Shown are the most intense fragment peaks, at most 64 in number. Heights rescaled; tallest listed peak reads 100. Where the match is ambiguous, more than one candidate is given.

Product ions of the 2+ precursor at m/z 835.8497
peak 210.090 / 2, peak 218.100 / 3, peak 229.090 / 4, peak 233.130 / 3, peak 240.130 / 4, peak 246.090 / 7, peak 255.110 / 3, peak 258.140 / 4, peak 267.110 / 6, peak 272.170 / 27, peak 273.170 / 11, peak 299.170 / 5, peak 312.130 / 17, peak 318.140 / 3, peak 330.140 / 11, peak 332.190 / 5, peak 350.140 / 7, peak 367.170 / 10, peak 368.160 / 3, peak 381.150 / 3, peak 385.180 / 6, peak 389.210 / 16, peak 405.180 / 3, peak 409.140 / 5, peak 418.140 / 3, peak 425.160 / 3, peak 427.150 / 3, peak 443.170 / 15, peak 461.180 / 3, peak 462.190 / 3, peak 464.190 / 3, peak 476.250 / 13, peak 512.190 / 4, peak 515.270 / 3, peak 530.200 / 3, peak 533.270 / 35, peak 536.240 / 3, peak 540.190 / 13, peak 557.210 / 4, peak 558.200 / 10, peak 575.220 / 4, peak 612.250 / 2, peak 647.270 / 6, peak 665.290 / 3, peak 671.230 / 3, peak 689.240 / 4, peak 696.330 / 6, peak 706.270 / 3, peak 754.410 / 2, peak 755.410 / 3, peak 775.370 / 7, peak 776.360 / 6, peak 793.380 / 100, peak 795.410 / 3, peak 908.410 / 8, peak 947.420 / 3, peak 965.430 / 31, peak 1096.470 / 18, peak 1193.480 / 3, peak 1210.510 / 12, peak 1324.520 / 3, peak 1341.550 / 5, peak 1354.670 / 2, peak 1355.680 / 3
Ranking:
#1 GGGGTMNMGDPYGSGGQK [high]
PTMs: none
Calculated mass: 1669.6825 Da
Explained intensity: 68%
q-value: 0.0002
Protein: Splicing factor proline and glutamine rich (Sfpq, A0ABZ3NND6)
Labelled peaks:
y3	332.190
y4	389.210
y5	476.250
y6	533.270
y7	696.330
y8	793.380
y9	908.410
y10	965.430
y11	1096.470
y12	1210.510
y13	1341.550
b4	229.090
b5	330.140
b6	461.180
b7	575.220
b8	706.270
y2-NH3	258.140
y8-H2O	775.370
y8-NH3	776.360
y10-H2O	947.420
y12-NH3	1193.480
y13-NH3	1324.520
b5-H2O	312.130
b6-H2O	443.170
b7-H2O	557.210
b7-NH3	558.200
b8-NH3	689.240
int. MN	246.090
int. NMGD	418.140

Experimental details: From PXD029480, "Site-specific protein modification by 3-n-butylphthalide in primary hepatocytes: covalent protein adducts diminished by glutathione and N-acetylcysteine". The sample material stems from Rattus norvegicus. For digestion, trypsin was used. The measurements were made on Q Exactive HF-X.